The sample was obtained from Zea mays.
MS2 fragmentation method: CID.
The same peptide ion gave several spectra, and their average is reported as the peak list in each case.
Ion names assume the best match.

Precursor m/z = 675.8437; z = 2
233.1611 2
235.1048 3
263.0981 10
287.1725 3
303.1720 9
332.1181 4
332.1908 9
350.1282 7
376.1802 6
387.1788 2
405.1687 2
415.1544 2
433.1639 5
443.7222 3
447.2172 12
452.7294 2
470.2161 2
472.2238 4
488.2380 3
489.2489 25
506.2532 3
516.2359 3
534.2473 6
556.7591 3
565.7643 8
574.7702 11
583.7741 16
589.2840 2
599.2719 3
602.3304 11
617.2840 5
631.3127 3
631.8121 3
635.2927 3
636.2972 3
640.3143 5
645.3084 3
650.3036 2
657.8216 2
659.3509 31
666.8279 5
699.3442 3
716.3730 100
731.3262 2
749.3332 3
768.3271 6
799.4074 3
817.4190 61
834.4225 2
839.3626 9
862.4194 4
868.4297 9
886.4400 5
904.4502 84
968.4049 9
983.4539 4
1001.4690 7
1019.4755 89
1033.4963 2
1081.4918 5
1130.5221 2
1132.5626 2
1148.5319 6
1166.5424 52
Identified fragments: internal-FD-CO at 235.1048, internal-FD at 263.0981, y2 at 303.1720, internal-FDS-H2O at 332.1181, b3 at 332.1908, internal-FDS at 350.1282, internal-LFD at 376.1802, y8-H2O²⁺ at 443.7222, b4 at 447.2172, y8²⁺ at 452.7294, y3-NH3 at 472.2238, y3 at 489.2489, a5 at 506.2532, b5-H2O at 516.2359, b5 at 534.2473, y10-H2O²⁺ at 574.7702, y10²⁺ at 583.7741, y4 at 602.3304, b6-H2O at 617.2840, y11-H2O²⁺ at 631.3127, y11-H2O²⁺+i at 631.8121, b6 at 635.2927, y11²⁺ at 640.3143, y5 at 659.3509, parent-H2O²⁺ at 666.8279, y6-NH3 at 699.3442, y6 at 716.3730, b8-H2O at 731.3262, b8 at 749.3332, y7-H2O at 799.4074, y7 at 817.4190, a9 at 834.4225, b9 at 862.4194, y8-H2O at 886.4400, y8 at 904.4502, y9-H2O at 1001.4690, y9 at 1019.4755, y10-H2O at 1148.5319, y10 at 1166.5424
Candidate peptides:
1. ALFDSTGGLWQR (confidence 0.99)
PTMs: none
Molecular formula: C61H91N17O18
Theoretical neutral mass: 1349.6728 Da